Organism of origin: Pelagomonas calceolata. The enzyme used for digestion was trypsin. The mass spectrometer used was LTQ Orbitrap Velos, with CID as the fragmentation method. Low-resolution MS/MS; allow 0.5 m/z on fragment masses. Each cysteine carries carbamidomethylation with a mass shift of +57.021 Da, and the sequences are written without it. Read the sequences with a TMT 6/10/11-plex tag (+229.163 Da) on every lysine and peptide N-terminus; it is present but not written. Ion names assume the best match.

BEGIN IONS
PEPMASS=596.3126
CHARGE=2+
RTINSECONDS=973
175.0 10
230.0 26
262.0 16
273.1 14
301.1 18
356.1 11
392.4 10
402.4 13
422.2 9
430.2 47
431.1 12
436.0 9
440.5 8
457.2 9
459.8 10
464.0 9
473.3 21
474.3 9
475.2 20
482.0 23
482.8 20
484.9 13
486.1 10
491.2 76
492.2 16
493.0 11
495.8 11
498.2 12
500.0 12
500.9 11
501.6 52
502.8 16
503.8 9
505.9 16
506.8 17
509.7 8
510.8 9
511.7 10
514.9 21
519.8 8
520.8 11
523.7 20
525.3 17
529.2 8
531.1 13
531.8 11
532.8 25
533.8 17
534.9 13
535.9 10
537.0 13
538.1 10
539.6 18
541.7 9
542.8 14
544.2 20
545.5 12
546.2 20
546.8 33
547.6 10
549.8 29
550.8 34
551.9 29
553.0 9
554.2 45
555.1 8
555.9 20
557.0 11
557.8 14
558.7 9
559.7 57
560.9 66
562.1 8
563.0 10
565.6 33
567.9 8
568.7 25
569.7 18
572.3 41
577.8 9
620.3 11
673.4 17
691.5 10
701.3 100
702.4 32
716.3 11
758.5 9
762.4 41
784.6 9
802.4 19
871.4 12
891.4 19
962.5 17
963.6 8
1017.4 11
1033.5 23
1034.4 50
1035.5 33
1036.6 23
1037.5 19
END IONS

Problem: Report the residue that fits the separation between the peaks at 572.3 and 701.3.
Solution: The spacing comes out at 129.0. That corresponds to glutamate (E), residue mass 129.0.

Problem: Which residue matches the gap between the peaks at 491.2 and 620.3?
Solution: Spacing 129.1 -> glutamate (E), residue mass 129.0.

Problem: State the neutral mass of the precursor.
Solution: 1190.611 Da, i.e. (m/z − 1.00728) × 2.

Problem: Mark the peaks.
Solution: {"y4": 491.2, "y5 +E": 620.3, "y7 +AA": 762.4, "y8 +E": 891.4, "b1 +A": 301.1, "b2 +E": 430.2, "b4 +AA": 572.3, "b5 +E": 701.3, "b6 +T": 802.4, "b7-H2O": 871.4, "a3 or y4-H2O": 473.3, "b2 isotope": 431.1, "y4 isotope": 492.2, "b5 isotope": 702.4}

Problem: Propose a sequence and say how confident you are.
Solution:
#1 AEAAETSQR 99%

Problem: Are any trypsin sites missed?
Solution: No, none.

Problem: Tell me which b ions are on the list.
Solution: b1, b2, b4, b5 and b6.

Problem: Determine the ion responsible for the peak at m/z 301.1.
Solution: You are looking at b1 at m/z 301.1, which corresponds to the first residue (A), charge 1+.

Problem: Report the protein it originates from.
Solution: Uncharacterized protein (PCAL00307_LOCUS631, A0A7S3ZJL9), residues 292 to 300.